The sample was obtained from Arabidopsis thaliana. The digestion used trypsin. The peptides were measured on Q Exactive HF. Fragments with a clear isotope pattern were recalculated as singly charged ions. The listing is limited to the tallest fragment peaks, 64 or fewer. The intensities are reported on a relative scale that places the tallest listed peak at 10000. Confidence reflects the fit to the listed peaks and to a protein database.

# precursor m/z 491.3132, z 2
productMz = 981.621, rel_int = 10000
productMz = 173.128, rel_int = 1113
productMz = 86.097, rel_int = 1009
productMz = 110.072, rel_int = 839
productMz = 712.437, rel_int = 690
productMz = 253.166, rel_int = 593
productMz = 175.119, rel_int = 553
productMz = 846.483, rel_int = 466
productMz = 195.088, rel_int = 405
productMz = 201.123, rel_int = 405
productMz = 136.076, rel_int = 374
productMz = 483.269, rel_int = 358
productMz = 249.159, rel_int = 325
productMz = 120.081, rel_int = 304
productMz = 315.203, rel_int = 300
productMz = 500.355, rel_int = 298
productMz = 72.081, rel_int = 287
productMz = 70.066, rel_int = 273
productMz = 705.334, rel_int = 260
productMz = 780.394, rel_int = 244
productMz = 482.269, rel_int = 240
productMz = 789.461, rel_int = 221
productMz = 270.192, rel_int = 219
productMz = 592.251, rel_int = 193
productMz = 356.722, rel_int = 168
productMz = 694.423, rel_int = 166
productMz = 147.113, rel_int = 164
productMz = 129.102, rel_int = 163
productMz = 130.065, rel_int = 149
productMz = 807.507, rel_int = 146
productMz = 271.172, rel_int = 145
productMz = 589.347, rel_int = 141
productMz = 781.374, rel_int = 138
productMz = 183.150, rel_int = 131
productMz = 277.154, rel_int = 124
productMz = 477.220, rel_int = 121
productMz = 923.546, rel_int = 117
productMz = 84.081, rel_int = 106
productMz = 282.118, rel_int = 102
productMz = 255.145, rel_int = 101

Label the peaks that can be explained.
70.066 [immonium P], 72.081 [immonium V], 86.097 [immonium L/I], 175.119 [y1], 253.166 [b2-NH3], 270.192 [b2], 356.722 [y6 2+], 482.269 [b4], 500.355 [y4], 694.423 [b6], 712.437 [y6], 807.507 [b7], 981.621 [precursor]

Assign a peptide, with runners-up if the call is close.
IRPDLVLR
Chance of being right: 0.98
Competing matches: nothing close

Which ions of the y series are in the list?
y1, y4 and y6.

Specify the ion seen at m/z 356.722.
For m/z 356.722, the assignment is y6 2+: the last 6 residues (PDLVLR), charge 2+.